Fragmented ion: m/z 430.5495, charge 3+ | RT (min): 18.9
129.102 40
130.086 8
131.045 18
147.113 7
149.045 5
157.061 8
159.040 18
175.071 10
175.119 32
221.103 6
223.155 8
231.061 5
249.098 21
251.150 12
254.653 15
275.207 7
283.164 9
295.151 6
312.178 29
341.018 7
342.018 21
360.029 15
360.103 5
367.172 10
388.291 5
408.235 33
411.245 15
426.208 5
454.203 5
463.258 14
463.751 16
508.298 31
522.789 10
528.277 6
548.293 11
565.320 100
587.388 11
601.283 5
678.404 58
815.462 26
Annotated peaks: 175.119 y1 +R, 312.178 y2 +H, 411.245 y3 +V, 508.298 y4 +P, 254.653 y4^2, 565.320 y5 +G, 283.164 y5^2, 678.404 y6 +L, 815.462 y7 +H, 408.235 y7^2, 522.789 y9^2 +TQ, 159.040 b1 +[Carbamyl]-N[Deamidated], 295.151 y2-17, 548.293 y5-17, 463.751 y8-17^2, 131.045 a1, 223.155 int. HL-28, 251.150 int. HL, 367.172 int. TQH, 454.203 int. STQH
Match: [Carbamyl]-N[Deamidated]STQHLGPVHR
Match probability: 98%
Error: -0.4 ppm; Backbone bonds with an ion: 9 of 10; Protein: Nck-associated protein 1-like (NCKAP1L, P55160); Species: Homo sapiens; Neutral mass: 1288.627 Da; Order not fixed by the main ion series: T3-Q4

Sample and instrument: The specimen is from Homo sapiens. Sample details: clinical group: histologically normal; time: adult; material: CD4+ T cells; extract: basic reversed-phase peptide fractionation; method: basic reversed-phase fractionation, LTQ Orbitrap Elite; fraction: 23. The peptides come from proteins digested with trypsin. Fragmentation method: HCD.